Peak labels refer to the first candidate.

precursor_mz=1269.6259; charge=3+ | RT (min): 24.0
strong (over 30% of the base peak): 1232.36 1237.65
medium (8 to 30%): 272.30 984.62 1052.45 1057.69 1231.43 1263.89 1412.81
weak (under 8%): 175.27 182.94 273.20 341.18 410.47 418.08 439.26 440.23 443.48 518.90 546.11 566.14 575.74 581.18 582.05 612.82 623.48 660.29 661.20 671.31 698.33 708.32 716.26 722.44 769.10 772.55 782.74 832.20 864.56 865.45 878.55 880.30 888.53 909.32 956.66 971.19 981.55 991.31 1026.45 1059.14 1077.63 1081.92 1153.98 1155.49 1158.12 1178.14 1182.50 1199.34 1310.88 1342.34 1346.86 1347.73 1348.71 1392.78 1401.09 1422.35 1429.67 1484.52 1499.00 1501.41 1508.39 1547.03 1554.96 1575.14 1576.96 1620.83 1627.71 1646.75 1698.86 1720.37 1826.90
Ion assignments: {"y1+ +R": 175.27, "y2+ +P": 272.30, "y3+ +S[+79.9663]": 439.26, "y17+": 1826.90, "y19++ +PK": 1026.45, "y23++": 1231.43, "b6+": 660.29, "b9+ +PKV": 984.62, "b13+": 1346.86, "b19++": 991.31, "a9+": 956.66, "precursor-H2O+++": 1263.89, "y3+ 13C": 440.23, "b6+ 13C": 661.20}
Rank 1: TSTLTRPKVPPPAPPSKPKEAEEGPTGASESQDS[+79.9663]PR
Assignment confidence: fair
Competing matches: TSTLTRPKVPPPAPPSKPKEAEEGPTGASES[+79.9663]QDSPR (speculative)
Too few site-determining ions to place the modification firmly.

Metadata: Sample from Homo sapiens. Recorded for this sample: strain: MDA-MB-231; material: cell lysate; treatment: plated on fibrillar type I collagen; time: 90 min on collagen; extract: anti-GFP immunoprecipitation (GFP-Trap), on-bead digest. The enzyme used for digestion was trypsin. Spectra were acquired by HCD fragmentation; the instrument was Orbitrap Fusion. Low-resolution MS/MS; allow 0.5 m/z on fragment masses.